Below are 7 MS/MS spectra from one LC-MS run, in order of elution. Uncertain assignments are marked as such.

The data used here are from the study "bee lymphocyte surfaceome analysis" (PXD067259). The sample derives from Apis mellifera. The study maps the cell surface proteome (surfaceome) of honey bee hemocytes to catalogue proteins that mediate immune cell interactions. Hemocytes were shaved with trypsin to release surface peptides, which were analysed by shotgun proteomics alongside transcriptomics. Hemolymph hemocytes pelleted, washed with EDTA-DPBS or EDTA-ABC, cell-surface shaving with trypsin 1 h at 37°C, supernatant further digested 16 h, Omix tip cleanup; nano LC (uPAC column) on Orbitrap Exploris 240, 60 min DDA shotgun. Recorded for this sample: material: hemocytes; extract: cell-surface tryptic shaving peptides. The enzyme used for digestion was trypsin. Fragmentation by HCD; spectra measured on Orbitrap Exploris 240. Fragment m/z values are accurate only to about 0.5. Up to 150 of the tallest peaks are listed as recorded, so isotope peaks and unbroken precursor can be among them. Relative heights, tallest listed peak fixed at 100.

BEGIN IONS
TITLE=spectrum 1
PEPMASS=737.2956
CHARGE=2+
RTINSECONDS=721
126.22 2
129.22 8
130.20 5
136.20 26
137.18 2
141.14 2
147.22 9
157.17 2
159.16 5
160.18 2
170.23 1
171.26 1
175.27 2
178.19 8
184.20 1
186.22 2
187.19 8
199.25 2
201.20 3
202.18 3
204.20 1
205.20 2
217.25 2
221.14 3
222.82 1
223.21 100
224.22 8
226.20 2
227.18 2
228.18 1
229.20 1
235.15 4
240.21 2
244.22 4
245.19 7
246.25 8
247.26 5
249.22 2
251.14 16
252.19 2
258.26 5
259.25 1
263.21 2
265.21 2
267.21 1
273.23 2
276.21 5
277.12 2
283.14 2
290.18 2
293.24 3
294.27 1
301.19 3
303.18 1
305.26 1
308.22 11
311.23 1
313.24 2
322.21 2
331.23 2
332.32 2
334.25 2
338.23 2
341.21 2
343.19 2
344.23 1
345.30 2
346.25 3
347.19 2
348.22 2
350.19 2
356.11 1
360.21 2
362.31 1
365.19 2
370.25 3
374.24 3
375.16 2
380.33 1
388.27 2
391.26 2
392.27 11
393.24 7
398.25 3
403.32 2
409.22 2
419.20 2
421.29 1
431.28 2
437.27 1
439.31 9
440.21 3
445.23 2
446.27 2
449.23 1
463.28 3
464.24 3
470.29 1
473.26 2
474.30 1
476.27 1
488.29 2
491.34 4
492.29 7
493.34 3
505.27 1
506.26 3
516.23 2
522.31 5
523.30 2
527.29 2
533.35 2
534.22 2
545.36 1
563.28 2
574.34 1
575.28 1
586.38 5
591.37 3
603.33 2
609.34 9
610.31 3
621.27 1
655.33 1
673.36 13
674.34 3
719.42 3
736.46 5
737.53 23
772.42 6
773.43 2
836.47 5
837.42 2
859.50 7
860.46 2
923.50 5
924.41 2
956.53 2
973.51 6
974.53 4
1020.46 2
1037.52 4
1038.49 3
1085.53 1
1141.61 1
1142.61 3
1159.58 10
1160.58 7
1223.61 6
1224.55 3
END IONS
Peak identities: nothing assigned
Matches: no reliable match

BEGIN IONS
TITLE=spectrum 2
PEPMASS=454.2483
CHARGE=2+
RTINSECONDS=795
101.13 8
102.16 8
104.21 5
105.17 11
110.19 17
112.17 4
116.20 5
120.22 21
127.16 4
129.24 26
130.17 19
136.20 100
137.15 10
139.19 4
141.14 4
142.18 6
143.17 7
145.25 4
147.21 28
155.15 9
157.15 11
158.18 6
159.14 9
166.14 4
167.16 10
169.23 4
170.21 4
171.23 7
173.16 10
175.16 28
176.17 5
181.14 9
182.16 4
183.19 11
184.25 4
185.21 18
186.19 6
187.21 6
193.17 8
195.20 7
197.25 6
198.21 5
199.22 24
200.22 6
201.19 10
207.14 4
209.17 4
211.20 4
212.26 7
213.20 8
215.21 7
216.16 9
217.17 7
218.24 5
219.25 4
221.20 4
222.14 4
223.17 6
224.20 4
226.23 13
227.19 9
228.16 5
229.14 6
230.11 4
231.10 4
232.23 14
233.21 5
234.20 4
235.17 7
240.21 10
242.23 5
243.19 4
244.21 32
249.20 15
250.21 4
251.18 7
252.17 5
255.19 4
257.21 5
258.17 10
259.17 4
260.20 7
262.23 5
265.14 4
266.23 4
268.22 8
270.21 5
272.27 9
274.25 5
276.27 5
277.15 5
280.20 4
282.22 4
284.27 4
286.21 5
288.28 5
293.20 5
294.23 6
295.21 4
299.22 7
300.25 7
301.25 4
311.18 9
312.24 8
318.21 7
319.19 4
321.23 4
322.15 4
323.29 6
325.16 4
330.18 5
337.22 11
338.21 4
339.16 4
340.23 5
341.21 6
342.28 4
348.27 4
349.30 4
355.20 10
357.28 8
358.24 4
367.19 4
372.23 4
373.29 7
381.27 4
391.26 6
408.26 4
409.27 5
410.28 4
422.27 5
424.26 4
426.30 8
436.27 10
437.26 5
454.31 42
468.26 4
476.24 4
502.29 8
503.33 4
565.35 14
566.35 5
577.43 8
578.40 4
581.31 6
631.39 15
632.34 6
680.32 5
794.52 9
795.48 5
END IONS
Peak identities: nothing assigned
Matches: no confident match

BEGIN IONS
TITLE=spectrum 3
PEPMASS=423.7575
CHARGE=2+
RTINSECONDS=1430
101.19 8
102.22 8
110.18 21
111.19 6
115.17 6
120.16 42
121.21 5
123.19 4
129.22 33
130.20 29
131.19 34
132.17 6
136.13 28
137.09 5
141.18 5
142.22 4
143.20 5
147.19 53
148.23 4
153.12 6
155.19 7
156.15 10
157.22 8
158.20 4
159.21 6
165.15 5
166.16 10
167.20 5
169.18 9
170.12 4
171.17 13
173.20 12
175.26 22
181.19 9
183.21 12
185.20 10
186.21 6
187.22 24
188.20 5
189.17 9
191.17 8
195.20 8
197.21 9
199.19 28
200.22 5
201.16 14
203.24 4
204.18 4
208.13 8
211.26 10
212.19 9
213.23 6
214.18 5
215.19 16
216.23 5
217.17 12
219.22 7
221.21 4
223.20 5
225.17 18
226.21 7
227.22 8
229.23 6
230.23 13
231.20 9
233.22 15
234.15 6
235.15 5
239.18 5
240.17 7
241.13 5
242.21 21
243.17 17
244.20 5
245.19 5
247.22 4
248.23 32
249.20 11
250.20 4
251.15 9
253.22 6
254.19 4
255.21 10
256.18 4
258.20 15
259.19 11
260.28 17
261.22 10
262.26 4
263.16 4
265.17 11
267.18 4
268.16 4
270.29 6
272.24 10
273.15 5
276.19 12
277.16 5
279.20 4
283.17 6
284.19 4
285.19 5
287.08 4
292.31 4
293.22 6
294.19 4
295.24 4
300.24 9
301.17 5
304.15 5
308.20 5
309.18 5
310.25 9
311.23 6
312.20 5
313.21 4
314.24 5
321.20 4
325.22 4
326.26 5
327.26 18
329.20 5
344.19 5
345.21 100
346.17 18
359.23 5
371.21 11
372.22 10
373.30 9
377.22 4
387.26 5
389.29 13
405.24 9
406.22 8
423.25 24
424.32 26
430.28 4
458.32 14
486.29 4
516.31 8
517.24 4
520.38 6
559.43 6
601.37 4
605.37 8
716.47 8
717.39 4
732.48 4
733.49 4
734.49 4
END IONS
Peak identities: y1 +K (147.19) | y2 +T (248.23) | y3 +P (345.21) | y4 +L (458.32) | y5 +F (605.37) | b2 +IQ (242.21) | b3 +F (389.29) | y1-H2O (129.22) | y3-H2O (327.26) | b2-NH3 (225.17) | b3-H2O (371.21) | imm F (120.16)
Matches:
  IQFLPTK (0.80)

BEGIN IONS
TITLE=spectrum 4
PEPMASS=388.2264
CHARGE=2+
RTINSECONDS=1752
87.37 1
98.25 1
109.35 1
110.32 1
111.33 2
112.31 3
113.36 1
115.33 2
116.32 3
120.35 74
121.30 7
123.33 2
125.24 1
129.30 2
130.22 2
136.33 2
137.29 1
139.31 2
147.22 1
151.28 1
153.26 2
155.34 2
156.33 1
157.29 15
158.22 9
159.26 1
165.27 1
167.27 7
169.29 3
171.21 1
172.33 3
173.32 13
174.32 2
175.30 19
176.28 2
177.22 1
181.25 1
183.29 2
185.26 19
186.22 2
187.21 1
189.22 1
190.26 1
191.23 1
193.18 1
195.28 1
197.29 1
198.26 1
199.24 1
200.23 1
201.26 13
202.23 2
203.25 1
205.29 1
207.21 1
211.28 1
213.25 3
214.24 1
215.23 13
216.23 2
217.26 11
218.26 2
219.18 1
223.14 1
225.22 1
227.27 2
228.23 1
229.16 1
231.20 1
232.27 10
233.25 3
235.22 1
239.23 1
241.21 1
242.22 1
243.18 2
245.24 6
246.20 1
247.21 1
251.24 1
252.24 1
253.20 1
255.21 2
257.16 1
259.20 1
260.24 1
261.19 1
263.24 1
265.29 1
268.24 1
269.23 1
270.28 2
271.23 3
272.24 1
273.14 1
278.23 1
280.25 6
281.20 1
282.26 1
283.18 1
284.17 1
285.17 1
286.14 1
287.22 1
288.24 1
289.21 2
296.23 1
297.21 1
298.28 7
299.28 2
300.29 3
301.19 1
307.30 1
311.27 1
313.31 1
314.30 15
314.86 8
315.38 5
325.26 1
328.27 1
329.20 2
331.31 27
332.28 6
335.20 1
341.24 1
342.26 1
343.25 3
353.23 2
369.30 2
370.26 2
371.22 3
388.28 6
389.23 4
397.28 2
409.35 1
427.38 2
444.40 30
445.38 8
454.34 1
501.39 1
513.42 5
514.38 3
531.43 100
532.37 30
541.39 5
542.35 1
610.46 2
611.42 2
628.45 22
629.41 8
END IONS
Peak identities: y1 +R (175.30) | y2 +G (232.27) | y3 +V (331.31) | y4 +L (444.40) | y5 +P (541.39) | y6 +S (628.45) | y6++ (314.86) | b3 +FSP (332.28) | b4 +L (445.38) | y1-H2O (157.29) | y2-NH3 (215.23) | y6-H2O (610.46) | b2-H2O (217.26) | b3-H2O or y3-NH3 (314.30) | y5 13C (542.35) | y6 13C (629.41)
Matches:
  FSPLVGR (0.90)
  FPSLVGR (0.05)
Molecular formula: C36H58N10O9 | Matched intensity: 29% | Bond coverage: 6 of 6 | Stretches of unproven order: none

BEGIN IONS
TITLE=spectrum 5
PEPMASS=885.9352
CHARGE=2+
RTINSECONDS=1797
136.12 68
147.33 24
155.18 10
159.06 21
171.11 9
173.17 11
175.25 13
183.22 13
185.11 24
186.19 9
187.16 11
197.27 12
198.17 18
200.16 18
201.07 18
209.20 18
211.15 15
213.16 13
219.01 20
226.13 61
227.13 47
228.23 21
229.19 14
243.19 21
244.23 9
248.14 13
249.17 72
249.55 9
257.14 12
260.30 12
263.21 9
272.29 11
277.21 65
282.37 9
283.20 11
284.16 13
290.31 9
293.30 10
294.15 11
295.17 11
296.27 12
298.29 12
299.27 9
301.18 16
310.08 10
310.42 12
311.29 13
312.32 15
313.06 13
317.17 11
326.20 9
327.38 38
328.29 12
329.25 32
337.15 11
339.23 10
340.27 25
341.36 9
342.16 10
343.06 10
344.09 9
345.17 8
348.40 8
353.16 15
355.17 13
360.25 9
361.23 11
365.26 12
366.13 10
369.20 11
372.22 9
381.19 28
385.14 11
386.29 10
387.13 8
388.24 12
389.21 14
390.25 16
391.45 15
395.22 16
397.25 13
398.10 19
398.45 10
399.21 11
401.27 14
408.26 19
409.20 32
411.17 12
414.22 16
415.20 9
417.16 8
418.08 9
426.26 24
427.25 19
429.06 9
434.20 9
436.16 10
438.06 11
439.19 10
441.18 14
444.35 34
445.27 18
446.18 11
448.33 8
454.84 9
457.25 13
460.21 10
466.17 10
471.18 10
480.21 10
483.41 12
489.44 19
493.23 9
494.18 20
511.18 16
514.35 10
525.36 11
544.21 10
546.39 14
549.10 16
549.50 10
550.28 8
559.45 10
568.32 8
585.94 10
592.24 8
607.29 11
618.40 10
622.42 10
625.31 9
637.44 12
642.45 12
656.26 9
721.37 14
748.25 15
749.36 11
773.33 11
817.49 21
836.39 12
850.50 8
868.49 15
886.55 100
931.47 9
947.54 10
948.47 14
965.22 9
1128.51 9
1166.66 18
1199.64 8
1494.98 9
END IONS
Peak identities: y1 +K (147.33) | y2 +L (260.30) | y5 +ASM (549.50) | y7 +GD (721.37) | y8 +E (850.50) | y11 +STQ (1166.66) | b2 +YL (277.21) | b3 +L (390.25) | b3-H2O (372.22) | a2 (249.17)
Matches:
  YLLNTSTQEGDASMLK (0.40)

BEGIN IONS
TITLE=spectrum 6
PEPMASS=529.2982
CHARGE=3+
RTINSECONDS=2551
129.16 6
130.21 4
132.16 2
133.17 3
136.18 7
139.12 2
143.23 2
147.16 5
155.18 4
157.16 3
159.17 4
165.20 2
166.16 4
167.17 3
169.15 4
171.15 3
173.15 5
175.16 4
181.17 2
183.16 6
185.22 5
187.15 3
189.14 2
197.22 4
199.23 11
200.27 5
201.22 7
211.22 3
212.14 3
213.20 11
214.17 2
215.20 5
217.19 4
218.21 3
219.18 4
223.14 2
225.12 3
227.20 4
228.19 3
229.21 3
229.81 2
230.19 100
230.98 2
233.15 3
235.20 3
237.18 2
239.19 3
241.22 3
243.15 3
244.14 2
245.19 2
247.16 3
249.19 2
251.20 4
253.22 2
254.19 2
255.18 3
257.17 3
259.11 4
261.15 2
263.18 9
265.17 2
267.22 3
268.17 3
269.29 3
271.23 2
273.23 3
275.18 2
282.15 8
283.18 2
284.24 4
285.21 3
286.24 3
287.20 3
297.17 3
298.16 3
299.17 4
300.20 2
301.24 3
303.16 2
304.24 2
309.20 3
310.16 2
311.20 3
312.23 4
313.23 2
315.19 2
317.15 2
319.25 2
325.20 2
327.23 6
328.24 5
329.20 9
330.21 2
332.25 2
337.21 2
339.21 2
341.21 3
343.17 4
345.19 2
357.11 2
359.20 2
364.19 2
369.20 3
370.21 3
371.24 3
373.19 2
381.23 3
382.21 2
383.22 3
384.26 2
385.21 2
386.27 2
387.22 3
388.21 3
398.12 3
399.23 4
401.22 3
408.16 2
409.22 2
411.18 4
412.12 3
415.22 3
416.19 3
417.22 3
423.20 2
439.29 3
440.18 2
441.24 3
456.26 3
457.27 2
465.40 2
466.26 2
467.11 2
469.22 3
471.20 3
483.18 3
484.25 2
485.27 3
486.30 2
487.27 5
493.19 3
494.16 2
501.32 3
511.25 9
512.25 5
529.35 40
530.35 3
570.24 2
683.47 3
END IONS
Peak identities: nothing assigned
Matches: unassigned

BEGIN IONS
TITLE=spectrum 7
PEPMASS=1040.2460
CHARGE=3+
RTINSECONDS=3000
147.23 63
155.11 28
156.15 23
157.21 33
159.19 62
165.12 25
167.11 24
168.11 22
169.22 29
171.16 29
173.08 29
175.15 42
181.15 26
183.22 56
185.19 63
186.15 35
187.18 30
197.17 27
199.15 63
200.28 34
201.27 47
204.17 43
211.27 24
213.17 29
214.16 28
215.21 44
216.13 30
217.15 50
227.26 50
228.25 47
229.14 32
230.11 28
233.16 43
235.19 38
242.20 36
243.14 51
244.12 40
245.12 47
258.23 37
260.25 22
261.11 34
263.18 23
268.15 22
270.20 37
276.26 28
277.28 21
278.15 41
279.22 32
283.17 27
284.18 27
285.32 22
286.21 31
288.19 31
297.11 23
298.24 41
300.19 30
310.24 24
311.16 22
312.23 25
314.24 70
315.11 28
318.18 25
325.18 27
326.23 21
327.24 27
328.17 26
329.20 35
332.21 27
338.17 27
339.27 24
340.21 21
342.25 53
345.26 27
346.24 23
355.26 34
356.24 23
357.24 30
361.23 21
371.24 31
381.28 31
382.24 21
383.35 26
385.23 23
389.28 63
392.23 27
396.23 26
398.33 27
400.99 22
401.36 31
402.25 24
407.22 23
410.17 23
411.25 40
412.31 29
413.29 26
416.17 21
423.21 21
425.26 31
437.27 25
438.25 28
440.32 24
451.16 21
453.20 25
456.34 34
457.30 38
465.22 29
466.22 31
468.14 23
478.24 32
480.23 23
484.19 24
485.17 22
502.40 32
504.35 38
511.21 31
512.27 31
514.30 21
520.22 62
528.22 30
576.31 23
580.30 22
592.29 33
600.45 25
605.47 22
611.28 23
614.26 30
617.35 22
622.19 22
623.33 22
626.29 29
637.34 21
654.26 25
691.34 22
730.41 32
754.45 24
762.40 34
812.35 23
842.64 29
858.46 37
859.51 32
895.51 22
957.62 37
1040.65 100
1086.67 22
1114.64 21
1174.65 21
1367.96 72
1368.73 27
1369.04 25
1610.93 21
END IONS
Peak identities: y1 +R (175.15) | y3 +TI (389.28) | y4 +D (504.35) | y5 +I (617.35) | y6 +L (730.41) | y7 +Q (858.46) | y8 +V (957.62) | y12 (1367.96) | b2 +SL (201.27) | b4 +SL (401.36) | b5 +I (514.30) | b8 +SQI (842.64) | a3 (260.25) | y2-H2O or b3-H2O (270.20) | y2 or b3 (288.19)
Matches:
  SLSLISQIQVGGVQVGGQPGQQVQLIDTIR (0.90)
Molecular formula: C135H232N40O44 | Matched intensity: 12% | Bond coverage: 12 of 29 | Stretches of unproven order: S1-L2, S3-L4, S6-I8, Q9-Q18, P19-Q22, T28-I29